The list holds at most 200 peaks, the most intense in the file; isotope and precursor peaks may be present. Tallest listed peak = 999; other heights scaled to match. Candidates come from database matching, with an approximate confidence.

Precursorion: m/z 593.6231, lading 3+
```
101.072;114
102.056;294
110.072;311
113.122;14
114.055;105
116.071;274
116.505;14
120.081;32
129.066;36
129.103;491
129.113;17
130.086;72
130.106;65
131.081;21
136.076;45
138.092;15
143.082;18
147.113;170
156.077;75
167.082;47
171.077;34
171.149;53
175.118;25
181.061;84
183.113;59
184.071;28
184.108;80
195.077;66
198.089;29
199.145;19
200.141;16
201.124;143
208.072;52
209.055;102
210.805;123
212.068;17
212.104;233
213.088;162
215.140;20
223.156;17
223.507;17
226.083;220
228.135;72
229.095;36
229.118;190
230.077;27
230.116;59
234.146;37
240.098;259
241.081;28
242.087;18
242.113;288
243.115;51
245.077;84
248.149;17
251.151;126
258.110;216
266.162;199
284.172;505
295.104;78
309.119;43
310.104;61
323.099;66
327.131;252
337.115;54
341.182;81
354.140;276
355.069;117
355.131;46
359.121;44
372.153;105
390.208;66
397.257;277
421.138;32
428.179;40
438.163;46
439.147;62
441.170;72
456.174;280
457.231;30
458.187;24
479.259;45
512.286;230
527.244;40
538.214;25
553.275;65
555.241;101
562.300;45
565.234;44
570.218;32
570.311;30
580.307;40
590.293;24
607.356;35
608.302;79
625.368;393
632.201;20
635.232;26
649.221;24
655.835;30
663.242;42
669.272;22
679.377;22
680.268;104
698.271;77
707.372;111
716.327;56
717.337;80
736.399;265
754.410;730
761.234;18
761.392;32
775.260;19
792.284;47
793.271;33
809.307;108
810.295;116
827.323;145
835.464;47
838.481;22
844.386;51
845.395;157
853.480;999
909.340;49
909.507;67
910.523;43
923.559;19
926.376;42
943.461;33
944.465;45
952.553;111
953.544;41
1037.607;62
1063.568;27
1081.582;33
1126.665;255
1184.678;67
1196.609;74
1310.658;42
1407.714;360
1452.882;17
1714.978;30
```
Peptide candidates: {"E[Methyl]NNPNDEVVELDLHK": 0.90}
Calculated mass: 1777.8483 Da; Error: -0.4 ppm; Share of listed intensity explained: 67%; Backbone bonds with an ion: 13 of 14; From protein: FMN-dependent NADH:quinone oxidoreductase 1 (azoR1, O35022); Protein positions: 32-46; Organism: Bacillus subtilis; Neutral mass: 1777.847 Da
Annotation:
y1: 147.113
y2: 284.172
y3: 397.257
y4: 512.286
y5: 625.368
y6: 754.410
y7: 853.480
y8: 952.553
y9: 1081.582
y10: 1196.609
y11: 1310.658
y11++: 655.835
y12: 1407.714
y13++: 761.392
b2: 258.110
b3: 372.153
b6: 698.271
b7: 827.323
b8: 926.376
y1-H2O: 129.103
y1-NH3: 130.086
y2-H2O: 266.162
y5-H2O: 607.356
y6-H2O: 736.399
y7-H2O: 835.464
y9-H2O: 1063.568
y10-NH3++: 590.293
b2-H2O: 240.098
b2-NH3: 241.081
b3-H2O: 354.140
b3-NH3: 355.131
b5-H2O: 565.234
b6-H2O: 680.268
b7-H2O: 809.307
b7-NH3: 810.295
a1: 116.071
a2: 230.116
internal VV-CO: 171.149
internal NP-CO: 184.108
internal VV: 199.145
internal EV-CO: 201.124
internal NP: 212.104
internal LH-CO: 223.156
internal NN: 229.095
internal EV: 229.118
internal ND: 230.077
internal DE: 245.077
internal LH: 251.151
internal PND: 327.131
internal NDE: 359.121
internal NPND: 441.170
internal PNDE: 456.174
internal EVVE: 457.231
internal NDEV: 458.187
internal LDLH: 479.259
internal PNDEV: 555.241
immonium E: 102.056
immonium H: 110.072
y1-H2O M+1: 130.106

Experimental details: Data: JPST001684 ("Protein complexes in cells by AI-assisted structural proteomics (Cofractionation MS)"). The sample analysed here came from Bacillus subtilis subsp. subtilis str. 168. Recorded for this sample: strain: 168. The protein sample was treated with trypsin for digestion. For these measurements the instrument was Q Exactive.